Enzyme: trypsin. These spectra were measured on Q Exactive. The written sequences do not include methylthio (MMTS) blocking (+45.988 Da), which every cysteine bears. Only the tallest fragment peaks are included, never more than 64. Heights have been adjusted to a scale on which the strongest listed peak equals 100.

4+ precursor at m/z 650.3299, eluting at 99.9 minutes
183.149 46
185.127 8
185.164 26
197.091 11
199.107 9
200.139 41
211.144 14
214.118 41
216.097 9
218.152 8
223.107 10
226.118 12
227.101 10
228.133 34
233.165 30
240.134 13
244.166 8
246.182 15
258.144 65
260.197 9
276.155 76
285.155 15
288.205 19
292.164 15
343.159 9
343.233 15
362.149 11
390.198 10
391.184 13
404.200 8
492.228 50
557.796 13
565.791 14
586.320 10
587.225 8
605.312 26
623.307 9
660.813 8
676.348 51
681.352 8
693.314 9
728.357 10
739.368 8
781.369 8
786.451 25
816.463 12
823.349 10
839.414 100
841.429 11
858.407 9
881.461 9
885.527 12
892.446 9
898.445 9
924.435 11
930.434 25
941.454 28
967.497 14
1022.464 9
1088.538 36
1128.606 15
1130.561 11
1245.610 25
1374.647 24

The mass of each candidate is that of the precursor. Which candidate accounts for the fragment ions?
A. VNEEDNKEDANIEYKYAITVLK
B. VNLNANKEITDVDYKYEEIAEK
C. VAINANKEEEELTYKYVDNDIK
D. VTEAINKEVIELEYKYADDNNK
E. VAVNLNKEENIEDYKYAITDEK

E (VAVNLNKEENIEDYKYAITDEK). How many b and y ions match? 4 for A, 3 for B, 1 for C, 0 for D and 13 for E.

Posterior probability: 0.99
Ions assigned: 276.155 [y2 +EK], 391.184 [y3 +D], 492.228 [y4 +T], 605.312 [y5 +I], 676.348 [y6 +A], 839.414 [y7 +Y], 967.497 [y8 +K], 1130.561 [y9 +Y], 565.791 [y9 2+], 1245.610 [y10 +D], 623.307 [y10 2+], 1374.647 [y11 +E], 930.434 [y15 2+], 258.144 [y2-H2O], 185.127 [internal AI], 200.139 [internal NL-CO], 214.118 [internal VN], 228.133 [internal NL], 285.155 [internal AVN], 292.164 [internal YK]